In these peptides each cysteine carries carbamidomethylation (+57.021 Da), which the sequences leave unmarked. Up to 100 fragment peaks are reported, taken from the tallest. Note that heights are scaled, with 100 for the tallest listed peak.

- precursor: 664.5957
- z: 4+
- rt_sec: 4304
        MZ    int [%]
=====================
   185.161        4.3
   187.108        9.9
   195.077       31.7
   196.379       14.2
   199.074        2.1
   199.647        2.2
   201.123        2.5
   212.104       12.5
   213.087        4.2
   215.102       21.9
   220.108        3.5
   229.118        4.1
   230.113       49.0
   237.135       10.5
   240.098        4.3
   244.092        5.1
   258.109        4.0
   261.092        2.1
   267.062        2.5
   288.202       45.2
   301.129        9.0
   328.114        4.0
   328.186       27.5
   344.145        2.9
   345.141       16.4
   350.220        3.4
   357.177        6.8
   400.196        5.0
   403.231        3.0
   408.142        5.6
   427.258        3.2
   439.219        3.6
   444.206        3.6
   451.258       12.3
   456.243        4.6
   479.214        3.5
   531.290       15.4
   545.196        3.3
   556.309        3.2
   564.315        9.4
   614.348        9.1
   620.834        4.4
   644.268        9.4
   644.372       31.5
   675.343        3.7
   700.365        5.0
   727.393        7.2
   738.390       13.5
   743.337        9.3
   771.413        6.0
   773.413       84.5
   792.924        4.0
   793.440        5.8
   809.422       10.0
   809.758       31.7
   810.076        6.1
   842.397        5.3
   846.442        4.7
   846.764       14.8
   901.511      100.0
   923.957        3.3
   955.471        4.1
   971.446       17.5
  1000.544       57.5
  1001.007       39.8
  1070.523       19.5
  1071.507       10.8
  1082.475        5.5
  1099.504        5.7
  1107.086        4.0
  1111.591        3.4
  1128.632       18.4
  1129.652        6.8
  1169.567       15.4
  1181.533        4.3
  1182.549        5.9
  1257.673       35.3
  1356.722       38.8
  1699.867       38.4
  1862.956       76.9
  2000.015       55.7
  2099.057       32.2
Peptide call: TQDVIVHYDEVVEQVKELNEIR
Estimated probability: 0.99
Error: -0.6 ppm
Explained intensity: 68%
Bonds covered: 16 of 21
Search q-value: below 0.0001
Source protein: Uncharacterized protein (SMACR_05521, A0A8S8ZW50)
Order taken from the database: T1-Q2, E10-V11, Q14-V15, N19-E20, I21-R22
Fragment ions: y7 (901.511); y6 (773.413); y15 (1862.956); y16 (2000.015); b2 (230.113); y2 (288.202); y11 (1356.722); y14 (1699.867); y10 (1257.673); y17 (2099.057); y5 (644.372); int(DVI) (328.186); int(DV) (215.102); y9 (1128.632); b3 (345.141); y4 (531.290); b2-H2O (212.104); y7²⁺ (451.258); b9 (1071.507); int(VH) (237.135); y20³⁺ (809.422); int(DV-CO) (187.108); int(HY) (301.129); int(VEQ) (357.177); b10-H2O (1182.549); int(YDE) (408.142); int(QD) (244.092); y17³⁺ (700.365); int(VHY) (400.196); int(QDVI) (456.243); y10-NH3²⁺ (620.834); int(EQ-H2O) (240.098); b2-NH3 (213.087); int(EV) (229.118); int(EQ) (258.109); y13²⁺ (792.924); b3-NH3 (328.114); b4 (444.206); int(IVH) (350.220); y9-NH3 (1111.591); int(HYDE) (545.196); y9-NH3²⁺ (556.309); int(DEV) (344.145); int(EV-CO) (201.123)

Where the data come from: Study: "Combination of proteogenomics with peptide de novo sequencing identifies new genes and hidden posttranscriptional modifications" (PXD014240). Organism of origin: Sordaria macrospora. Recorded for this sample: strain: R19027 (wild type); genotype: wild type; genome: PRJNA391581; material: mycelium; time: 7 days; medium: BMM liquid medium; method: trypsin digestion, pH 8. Protease for the digest: trypsin.